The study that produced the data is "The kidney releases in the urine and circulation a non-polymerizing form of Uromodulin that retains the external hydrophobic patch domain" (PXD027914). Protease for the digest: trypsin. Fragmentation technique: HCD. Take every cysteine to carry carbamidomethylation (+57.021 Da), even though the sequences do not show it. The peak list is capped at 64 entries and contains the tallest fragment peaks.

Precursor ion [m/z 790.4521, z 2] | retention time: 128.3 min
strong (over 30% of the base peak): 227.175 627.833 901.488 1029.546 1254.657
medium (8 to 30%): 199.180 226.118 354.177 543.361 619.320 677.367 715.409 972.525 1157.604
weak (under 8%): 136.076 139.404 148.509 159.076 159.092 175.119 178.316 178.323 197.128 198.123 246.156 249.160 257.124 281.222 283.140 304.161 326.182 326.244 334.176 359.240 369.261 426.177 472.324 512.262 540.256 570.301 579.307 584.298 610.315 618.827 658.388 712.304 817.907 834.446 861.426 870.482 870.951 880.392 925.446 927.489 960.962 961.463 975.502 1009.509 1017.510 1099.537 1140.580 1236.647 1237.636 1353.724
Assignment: LLVPQGAWGDALLAR (0.99)
Mods: none; Formula: C73H118N20O19; Precursor mass error: +0.9 ppm; Matched intensity: 89%; Backbone bonds with an ion: 13 of 14; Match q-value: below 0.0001; Measured neutral mass: 1578.890 Da
Marked peaks:
ion	m/z
y12(2+)	627.833
y12	1254.657
y10	1029.546
b2	227.175
y8	901.488
y7	715.409
internal PQ	226.118
a2	199.180
y5	543.361
y12-NH3(2+)	619.320
internal PQGA	354.177
y9	972.525
y13(2+)	677.367
y11	1157.604
internal PQG	283.140
y11-NH3	1140.580
y11-H2O(2+)	570.301
internal PQ-CO	198.123
y13	1353.724
y1	175.119
y11(2+)	579.307
internal PQGAW	540.256
b3	326.244
y3	359.240
y6	658.388
y12-H2O(2+)	618.827
y4	472.324
y12-NH3	1237.636
y2	246.156
internal QGA	257.124
internal VP	197.128
W immonium	159.092
y12-H2O	1236.647